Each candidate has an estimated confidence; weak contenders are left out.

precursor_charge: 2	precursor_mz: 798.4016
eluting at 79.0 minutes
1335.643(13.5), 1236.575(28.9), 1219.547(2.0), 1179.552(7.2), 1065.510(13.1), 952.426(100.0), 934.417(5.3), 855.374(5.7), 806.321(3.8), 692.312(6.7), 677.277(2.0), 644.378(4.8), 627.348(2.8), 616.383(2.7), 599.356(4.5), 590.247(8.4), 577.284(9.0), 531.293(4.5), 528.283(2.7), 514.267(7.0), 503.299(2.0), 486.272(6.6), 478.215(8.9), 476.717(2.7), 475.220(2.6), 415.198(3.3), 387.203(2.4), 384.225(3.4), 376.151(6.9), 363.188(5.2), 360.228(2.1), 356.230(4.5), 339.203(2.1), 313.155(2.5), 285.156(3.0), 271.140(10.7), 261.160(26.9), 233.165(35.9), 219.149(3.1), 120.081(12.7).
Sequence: LFVGNLPYDVDSEK
P(correct): 99%
Competing matches: n/a
PTMs: none
Monoisotopic mass: 1594.7879 Da
Explained intensity: 91%
Backbone bonds with an ion: 10 of 13
Observed mass: 1594.789 Da
Matched peaks: [(120.081, "imm(F)"), (233.165, "a2"), (261.160, "b2"), (271.140, "VGN internal"), (285.156, "GNL internal"), (360.228, "b3"), (363.188, "y3"), (376.151, "PYD internal"), (384.225, "VGNL internal"), (475.220, "PYDV internal"), (476.717, "y8++"), (478.215, "y4"), (503.299, "a5"), (514.267, "b5-NH3"), (531.293, "b5"), (577.284, "y5"), (590.247, "PYDVD internal"), (616.383, "a6"), (627.348, "b6-NH3"), (644.378, "b6"), (677.277, "PYDVDS internal"), (692.312, "y6"), (855.374, "y7"), (934.417, "y8-H2O"), (952.426, "y8"), (1065.510, "y9"), (1179.552, "y10"), (1219.547, "y11-NH3"), (1236.575, "y11"), (1335.643, "y12")]

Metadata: This one is from Lathyrus oleraceus. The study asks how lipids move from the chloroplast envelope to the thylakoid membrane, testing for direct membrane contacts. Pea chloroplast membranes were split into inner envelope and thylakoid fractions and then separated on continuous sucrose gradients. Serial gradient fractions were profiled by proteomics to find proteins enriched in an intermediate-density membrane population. Recorded for this sample: material: chloroplast membrane fraction; extract: sucrose gradient membrane fraction, in-gel tryptic digest. The proteins were cleaved with trypsin. Acquisition instrument: Orbitrap Eclipse.